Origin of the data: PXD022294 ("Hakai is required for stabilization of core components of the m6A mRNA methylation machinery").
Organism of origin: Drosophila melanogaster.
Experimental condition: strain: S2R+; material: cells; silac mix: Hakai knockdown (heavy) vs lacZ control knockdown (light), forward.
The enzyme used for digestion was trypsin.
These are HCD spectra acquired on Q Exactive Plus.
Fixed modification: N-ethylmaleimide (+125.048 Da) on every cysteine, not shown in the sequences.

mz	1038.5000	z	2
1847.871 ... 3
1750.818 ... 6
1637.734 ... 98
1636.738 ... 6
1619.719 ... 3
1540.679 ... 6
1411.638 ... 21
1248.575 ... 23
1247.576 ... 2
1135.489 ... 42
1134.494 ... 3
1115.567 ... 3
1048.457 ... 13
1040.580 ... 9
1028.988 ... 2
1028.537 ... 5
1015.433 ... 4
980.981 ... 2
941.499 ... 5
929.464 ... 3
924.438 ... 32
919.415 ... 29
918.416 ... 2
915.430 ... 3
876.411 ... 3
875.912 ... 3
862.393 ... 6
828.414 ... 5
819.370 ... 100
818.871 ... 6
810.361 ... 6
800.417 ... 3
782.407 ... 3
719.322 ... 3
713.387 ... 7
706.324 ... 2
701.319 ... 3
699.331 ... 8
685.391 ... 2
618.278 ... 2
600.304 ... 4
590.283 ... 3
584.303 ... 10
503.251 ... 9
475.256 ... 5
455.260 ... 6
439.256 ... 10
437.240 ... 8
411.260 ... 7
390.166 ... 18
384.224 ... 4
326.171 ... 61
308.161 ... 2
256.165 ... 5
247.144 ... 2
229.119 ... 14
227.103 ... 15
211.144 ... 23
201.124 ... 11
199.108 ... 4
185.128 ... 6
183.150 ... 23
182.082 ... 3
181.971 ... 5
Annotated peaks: y1 185.128 | y2 256.165 | y3 384.224 | y4 455.260 | y5 584.303 | y6 699.331 | y7 862.393 | y8 919.415 | y9 1048.457 | y10 1135.489 | y11 1248.575 | y12 1411.638 | y12++ 706.324 | y13 1540.679 | y14 1637.734 | y14++ 819.370 | y15 1750.818 | y15++ 875.912 | y16 1847.871 | y16++ 924.438 | y17++ 980.981 | b2 229.119 | b3 326.171 | b4 439.256 | b7 828.414 | b8 941.499 | b9 1028.537 | y14-H2O 1619.719 | y14-H2O++ 810.361 | y16-H2O++ 915.430 | b3-H2O 308.161 | a2 201.124 | a4 411.260 | a7 800.417 | int LP-CO 183.150 | int PE-CO 199.108 | int LP 211.144 | int PE 227.103 | int PEY 390.166 | int PLPE 437.240 | int LPEY 503.251 | int PEYLS 590.283 | int PLPEY 600.304 | int PLPEYL 713.387 | int PEYLSE 719.322 | y15++ isotope 876.411
Proposed peptides:
1. DLPLPEYLSEGYDEAQAR(+10.01): confident
Modifications: a heavy SILAC label on R18
Calculated monoisotopic mass: 2074.9723 Da
Matched intensity: 91%
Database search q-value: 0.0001
Protein: RE73310p (CG30493;CG30496;l(2)08492, Q7JRC9)
Position in protein: 151-168
Taxon: Drosophila melanogaster
Order not fixed by the main ion series: none